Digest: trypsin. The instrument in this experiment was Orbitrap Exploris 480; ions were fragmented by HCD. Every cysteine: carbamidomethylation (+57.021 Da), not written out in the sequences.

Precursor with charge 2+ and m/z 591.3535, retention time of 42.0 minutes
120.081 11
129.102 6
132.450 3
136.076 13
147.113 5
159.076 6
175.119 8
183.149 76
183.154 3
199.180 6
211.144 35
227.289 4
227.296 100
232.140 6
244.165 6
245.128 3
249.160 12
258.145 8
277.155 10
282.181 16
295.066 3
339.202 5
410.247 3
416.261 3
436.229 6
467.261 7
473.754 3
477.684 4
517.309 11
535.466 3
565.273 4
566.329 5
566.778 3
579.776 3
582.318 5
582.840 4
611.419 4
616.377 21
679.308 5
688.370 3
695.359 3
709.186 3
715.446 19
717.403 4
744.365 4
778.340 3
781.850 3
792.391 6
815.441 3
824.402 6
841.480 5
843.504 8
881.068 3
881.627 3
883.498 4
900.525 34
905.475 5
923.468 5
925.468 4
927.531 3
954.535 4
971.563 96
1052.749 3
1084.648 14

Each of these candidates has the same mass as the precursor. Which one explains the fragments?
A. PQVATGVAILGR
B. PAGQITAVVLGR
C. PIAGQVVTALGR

PIAGQVVTALGR, candidate C. Count the b and y ions that match: 3 for A, 5 for B and 15 for C.

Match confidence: 99%
Fragment assignments: y1 at 175.119, a2 at 183.149, b2 at 211.144, y2 at 232.140, b3 at 282.181, b4 at 339.202, y4 at 416.261, b5 at 467.261, y5 at 517.309, b6 at 566.329, precursor-17^2+ at 582.840, y6 at 616.377, y7 at 715.446, y8 at 843.504, y9-17 at 883.498, y9 at 900.525, y10-17 at 954.535, y10 at 971.563, y11 at 1084.648